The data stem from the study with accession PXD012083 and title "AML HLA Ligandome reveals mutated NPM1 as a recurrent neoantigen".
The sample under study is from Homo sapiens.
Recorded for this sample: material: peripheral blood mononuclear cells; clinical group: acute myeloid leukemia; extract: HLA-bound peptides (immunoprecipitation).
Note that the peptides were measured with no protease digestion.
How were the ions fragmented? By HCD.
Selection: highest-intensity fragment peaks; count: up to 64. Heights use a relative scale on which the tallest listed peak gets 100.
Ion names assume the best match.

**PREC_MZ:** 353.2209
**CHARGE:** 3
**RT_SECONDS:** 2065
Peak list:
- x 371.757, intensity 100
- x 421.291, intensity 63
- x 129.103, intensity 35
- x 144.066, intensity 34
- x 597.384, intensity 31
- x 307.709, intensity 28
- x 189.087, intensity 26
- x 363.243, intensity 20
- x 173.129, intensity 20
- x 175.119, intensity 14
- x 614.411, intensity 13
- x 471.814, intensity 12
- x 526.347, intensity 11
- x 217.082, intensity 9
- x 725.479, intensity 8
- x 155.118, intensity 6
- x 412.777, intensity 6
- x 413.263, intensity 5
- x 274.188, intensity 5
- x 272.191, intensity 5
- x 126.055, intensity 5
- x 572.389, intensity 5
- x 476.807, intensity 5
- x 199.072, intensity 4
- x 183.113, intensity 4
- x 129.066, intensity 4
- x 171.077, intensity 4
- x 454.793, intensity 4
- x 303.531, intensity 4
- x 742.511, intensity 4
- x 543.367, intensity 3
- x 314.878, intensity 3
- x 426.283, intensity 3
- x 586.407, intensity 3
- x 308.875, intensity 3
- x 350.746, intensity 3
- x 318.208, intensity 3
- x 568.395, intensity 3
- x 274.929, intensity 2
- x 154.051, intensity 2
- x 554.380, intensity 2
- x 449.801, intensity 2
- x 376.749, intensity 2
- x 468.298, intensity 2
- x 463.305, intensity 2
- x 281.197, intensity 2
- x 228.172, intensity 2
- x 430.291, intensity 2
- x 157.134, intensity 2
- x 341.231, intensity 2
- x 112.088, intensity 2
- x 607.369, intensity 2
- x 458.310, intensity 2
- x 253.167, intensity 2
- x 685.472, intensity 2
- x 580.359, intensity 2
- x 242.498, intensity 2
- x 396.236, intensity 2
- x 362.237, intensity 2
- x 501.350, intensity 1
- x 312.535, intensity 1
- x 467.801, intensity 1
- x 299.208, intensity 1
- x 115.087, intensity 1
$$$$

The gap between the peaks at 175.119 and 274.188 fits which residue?
Taking the difference yields 99.069, in agreement with valine (V), residue mass 99.068.

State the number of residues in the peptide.
Peptide length = 9 residues.

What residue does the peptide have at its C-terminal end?
Arginine, written R.

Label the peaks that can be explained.
Imm-R-NH3 at 112.088 | y1 at 175.119 | a2 at 189.087 | b2-H2O at 199.072 | b2 at 217.082 | int. VK at 228.172 | y4^2 at 272.191 | y2 at 274.188 | y7^3 at 281.197 | int. VKA at 299.208 | y5^2 at 307.709 | y8^3 at 314.878 | int. ALR at 341.231 | y6-NH3^2 at 363.243 | y6^2 at 371.757 | y7-NH3^2 at 412.777 | y3-NH3 at 413.263 | y7^2 at 421.291 | y3 at 430.291 | y8-NH3^2 at 463.305 | y8^2 at 471.814 | y4-NH3 at 526.347 | y5-NH3 at 597.384 | y5 at 614.411 | y6-NH3 at 725.479 | y6 at 742.511

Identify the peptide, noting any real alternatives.
DTVKALRVR
Probability correct: 0.99